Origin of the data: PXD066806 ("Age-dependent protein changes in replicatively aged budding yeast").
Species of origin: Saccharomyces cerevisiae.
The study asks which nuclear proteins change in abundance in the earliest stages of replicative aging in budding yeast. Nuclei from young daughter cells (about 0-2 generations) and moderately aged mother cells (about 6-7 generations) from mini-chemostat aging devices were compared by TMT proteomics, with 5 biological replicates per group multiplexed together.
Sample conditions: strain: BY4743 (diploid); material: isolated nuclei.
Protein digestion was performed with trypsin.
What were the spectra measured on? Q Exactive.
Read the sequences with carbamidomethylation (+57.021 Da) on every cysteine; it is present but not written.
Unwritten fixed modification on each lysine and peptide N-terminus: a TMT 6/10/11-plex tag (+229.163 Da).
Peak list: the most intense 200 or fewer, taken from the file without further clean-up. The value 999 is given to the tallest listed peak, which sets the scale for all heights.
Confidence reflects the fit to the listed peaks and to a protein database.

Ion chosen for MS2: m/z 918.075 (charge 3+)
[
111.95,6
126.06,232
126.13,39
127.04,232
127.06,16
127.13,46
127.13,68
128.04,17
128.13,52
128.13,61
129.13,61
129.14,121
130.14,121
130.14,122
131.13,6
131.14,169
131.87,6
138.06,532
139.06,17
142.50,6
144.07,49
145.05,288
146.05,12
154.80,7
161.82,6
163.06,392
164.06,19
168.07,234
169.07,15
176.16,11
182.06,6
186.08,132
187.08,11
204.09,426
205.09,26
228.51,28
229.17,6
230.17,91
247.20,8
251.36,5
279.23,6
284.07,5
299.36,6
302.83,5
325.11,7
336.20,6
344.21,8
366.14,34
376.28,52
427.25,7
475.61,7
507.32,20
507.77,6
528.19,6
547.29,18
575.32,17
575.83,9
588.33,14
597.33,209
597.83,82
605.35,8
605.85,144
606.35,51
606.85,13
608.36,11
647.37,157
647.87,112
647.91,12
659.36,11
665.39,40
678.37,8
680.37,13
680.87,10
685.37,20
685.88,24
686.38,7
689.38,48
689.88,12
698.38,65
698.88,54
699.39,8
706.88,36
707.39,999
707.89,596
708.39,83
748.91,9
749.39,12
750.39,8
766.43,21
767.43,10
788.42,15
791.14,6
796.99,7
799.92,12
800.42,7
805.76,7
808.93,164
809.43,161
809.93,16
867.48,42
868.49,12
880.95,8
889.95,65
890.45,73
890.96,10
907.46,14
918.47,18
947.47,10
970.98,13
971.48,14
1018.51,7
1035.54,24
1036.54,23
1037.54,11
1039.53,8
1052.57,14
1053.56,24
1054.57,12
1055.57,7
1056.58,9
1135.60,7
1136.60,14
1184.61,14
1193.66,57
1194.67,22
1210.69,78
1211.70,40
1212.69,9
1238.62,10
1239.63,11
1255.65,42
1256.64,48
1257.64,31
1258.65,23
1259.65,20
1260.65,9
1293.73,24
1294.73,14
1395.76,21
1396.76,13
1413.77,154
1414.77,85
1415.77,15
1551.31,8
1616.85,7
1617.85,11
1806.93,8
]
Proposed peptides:
1. N(+1540.53)TTGTMK with an M+1 precursor (0.90)
Modifications: an N-glycan of composition HexNAc2Hex7 on N1 | Share of listed intensity explained: 64% | Bond coverage: 6 of 6 | Source protein: Probable circularly permuted 1,3-beta-glucanase YJL171C (TOH1, P46992) | Protein positions: 300-306 | Taxon: Saccharomyces cerevisiae | Stretches of unproven order: none
Fragment matches:
- 376.28: y1
- 507.32: y2
- 608.36: y3
- 665.39: y4
- 766.43: y5
- 867.48: y6
- 138.06: HexNAc fragment oxonium
- 144.07: HexNAc fragment oxonium
- 168.07: HexNAc-2H2O oxonium
- 186.08: HexNAc-H2O oxonium
- 204.09: HexNAc oxonium
- 366.14: HexHexNAc oxonium
- 605.85: Y0++
- 707.39: Y1++
- 808.93: Y2++
- 889.95: Y3++
- 970.98: Y4++
- 1210.69: Y0
- 1413.77: Y1
- 230.17: intact tag
- 126.13: reporter
- 127.13: reporter
- 127.13: reporter
- 128.13: reporter
- 128.13: reporter
- 129.13: reporter
- 129.14: reporter
- 130.14: reporter
- 130.14: reporter
- 131.13: reporter
- 131.14: reporter
- 139.06: HexNAc fragment oxonium iso1
- 169.07: HexNAc-2H2O oxonium iso1
- 187.08: HexNAc-H2O oxonium iso1
- 205.09: HexNAc oxonium iso1
- 606.35: Y0++ iso1
- 606.85: Y0++ iso2
- 707.89: Y1++ iso1
- 708.39: Y1++ iso2
- 767.43: y5 iso1
- 809.43: Y2++ iso1
- 809.93: Y2++ iso2
- 868.49: y6 iso1
- 890.45: Y3++ iso1
- 890.96: Y3++ iso2
- 971.48: Y4++ iso1
- 1211.70: Y0 iso1
- 1212.69: Y0 iso2
- 1414.77: Y1 iso1
- 1415.77: Y1 iso2